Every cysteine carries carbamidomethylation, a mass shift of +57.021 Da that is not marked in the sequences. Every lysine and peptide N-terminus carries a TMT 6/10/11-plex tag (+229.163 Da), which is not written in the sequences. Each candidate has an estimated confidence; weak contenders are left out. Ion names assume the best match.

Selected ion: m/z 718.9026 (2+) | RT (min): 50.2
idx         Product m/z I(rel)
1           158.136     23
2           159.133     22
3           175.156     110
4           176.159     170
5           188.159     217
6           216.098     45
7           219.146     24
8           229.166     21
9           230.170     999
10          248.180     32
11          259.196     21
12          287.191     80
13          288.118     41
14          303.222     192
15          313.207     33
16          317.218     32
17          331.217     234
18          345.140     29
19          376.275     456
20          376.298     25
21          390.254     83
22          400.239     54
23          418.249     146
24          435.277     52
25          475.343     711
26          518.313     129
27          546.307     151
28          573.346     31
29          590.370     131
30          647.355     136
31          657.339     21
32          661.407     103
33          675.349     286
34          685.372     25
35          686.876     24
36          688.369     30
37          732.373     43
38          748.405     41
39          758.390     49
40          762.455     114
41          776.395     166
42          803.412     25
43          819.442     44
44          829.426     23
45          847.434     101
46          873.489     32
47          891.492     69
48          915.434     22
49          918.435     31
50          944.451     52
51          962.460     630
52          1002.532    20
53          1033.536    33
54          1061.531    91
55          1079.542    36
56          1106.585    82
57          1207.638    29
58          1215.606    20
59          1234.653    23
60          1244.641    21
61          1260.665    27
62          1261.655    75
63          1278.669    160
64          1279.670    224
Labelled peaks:
376.275	y1 +K
475.343	y2 +V
590.370	y3 +D
661.407	y4 +A
762.455	y5 +T
891.492	y6 +E
1106.585	y8 +SQ
331.217	b1 +T
418.249	b2 +S
546.307	b3 +Q
675.349	b4 +E
776.395	b5 +T
847.434	b6 +A
962.460	b7 +D
1061.531	b8 +V
573.346	y3-NH3
873.489	y6-H2O
1002.532	y7-NH3
400.239	b2-H2O
657.339	b4-H2O
758.390	b5-H2O
829.426	b6-H2O
944.451	b7-H2O
303.222	a1
390.254	a2
518.313	a3
647.355	a4
748.405	a5
819.442	a6
1033.536	a8
216.098	internal-SQ
288.118	internal-TAD
345.140	internal-SQE
230.170	cleaved tag
Candidates:
  TSQETADVK: 99%
Modifications: only the fixed ones; Elemental formula: C55[13C]8H107N13[15N]2O22; Share of listed intensity explained: 77%; Protein: Nuclear pore complex protein Nup93 (NUP93, Q8N1F7); Organism: Homo sapiens; Measured neutral mass: 1435.791 Da; Residues whose order the peaks leave open: none

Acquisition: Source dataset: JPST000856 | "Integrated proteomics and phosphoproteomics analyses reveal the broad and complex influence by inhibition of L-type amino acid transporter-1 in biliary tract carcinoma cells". Sample source (organism): Homo sapiens. Cells treated with JPH203 for 1 day; proteins digested, TMT-labelled, phosphopeptides enriched by immobilized metal affinity chromatography (IMAC) or whole proteome analysed; fractionated; LC-MS/MS on Q Exactive with MS2-based TMT quantitation. Sample conditions: strain: KKU-213; material: biliary tract cancer cells; extract: whole proteome. The sample was digested using trypsin. The spectra were recorded on Q Exactive.